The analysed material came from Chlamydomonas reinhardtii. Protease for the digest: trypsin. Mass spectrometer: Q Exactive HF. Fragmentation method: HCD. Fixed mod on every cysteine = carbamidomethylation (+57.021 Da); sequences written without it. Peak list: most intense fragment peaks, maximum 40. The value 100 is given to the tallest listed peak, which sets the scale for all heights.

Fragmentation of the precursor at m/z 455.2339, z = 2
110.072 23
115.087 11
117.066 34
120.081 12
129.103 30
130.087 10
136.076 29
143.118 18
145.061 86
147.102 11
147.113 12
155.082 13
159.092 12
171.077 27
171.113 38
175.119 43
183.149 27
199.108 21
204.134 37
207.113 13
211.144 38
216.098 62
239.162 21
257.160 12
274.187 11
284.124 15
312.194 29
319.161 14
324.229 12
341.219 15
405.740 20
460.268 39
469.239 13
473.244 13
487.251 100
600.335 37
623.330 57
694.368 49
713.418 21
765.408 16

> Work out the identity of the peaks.
y1 (175.12), y2 (274.19), y3 (460.27), y4 (623.33), y5 (694.37), y6 (765.41), b2 (145.06), b3 (216.10), y2-NH3 (257.16), a2 (117.07), immonium Y (136.08), immonium W (159.09)

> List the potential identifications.
SGAAYWVR
How sure: 0.99
Close rivals: none in contention

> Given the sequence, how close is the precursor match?
The theoretical value, m/z 455.2325, yields a relative error of +3.1 ppm.

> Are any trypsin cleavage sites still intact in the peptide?
No.

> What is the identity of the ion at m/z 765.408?
m/z 765.408 is labelled y6, which refers to the last 6 residues (AAYWVR), charge 1+.

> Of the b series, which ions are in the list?
b2 and b3.